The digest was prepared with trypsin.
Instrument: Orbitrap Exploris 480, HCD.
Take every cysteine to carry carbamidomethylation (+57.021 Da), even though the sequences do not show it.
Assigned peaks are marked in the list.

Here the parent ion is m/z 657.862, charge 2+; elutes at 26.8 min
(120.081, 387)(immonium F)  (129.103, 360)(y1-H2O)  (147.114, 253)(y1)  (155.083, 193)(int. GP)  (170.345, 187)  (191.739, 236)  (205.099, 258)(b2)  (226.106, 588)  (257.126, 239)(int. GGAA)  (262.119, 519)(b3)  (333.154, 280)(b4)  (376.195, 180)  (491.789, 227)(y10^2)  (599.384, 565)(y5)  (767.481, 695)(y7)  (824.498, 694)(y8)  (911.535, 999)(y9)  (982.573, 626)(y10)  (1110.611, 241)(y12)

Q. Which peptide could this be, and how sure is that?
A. FGGAASGPAPNIKK
Confidence: secure